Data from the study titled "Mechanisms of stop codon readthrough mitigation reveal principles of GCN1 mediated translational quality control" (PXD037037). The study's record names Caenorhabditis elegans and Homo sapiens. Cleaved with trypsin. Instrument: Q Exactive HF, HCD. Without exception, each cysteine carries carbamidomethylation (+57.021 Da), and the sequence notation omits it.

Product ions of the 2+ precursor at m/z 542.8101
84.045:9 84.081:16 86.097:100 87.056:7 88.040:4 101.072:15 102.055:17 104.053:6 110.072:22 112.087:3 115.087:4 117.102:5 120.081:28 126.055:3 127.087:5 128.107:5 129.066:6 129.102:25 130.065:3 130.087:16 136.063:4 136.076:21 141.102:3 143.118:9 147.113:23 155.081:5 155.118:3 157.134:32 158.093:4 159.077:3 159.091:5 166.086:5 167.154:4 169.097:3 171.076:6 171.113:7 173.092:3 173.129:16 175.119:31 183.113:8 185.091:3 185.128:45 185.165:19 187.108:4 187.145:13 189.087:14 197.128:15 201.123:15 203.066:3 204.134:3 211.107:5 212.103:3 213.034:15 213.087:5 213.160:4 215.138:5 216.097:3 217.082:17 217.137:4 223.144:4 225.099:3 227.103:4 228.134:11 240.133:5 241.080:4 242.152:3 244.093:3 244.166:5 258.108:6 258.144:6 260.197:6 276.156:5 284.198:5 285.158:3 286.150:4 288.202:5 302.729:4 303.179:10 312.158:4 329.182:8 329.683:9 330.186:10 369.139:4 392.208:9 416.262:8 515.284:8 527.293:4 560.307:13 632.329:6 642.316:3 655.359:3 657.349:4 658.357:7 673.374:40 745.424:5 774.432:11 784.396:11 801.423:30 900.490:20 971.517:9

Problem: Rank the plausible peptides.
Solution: LAVQEQLQR (almost certain, 99%)

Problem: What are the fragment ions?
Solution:
84.045	imm. E-H2O
86.097	imm. L/I
101.072	imm. Q
102.055	imm. E
112.087	imm. R-NH3
157.134	a2
158.093	y1-NH3
175.119	y1
185.128	b2
284.198	b3
286.150	y2-NH3
303.179	y2
392.208	y6-H2O^2
416.262	y3
527.293	y4-NH3
655.359	y5-H2O
784.396	y6-NH3
801.423	y6
900.490	y7

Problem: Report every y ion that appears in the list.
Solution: y1, y2, y3, y6 and y7.

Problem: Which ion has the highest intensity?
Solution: Ion imm. L/I is the peak at m/z 86.097: the immonium ion of leucine or isoleucine.

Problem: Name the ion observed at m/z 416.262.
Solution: m/z 416.262 = y3; the last 3 residues (LQR), charge 1+.

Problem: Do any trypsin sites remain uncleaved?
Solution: There are none.